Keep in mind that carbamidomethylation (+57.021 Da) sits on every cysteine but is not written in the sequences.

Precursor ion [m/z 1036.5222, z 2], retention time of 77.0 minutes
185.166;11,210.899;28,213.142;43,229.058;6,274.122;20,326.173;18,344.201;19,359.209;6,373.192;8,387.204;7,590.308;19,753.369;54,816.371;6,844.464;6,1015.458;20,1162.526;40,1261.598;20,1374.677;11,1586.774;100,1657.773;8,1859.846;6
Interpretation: IVMAAPDIVFFDYPGNFR
Certainty: 0.99
Calculated monoisotopic mass: 2071.0237 Da | Mass error: +3.0 ppm | Bonds covered: 10 of 17 | Species: Brucella abortus | Observed mass: 2071.030 Da
Identified fragments: y13+ (1586.774), y6+ (753.369), y9+ (1162.526), internal-MAA (274.122), y10+ (1261.598), y8+ (1015.458), b3+ (344.201), y5+ (590.308), internal-PDI (326.173), a2+ (185.166), y11+ (1374.677), internal-VMAA (373.192), y14+ (1657.773), y16+ (1859.846)

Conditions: The origin of the sample is Brucella abortus. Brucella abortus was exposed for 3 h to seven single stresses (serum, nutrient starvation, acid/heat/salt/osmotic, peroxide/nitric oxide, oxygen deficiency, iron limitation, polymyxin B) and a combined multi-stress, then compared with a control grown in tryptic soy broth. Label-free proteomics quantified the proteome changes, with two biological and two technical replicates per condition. Sample details: strain: 104-M; material: cells. The sample was digested using trypsin. Analysis was carried out on Q Exactive.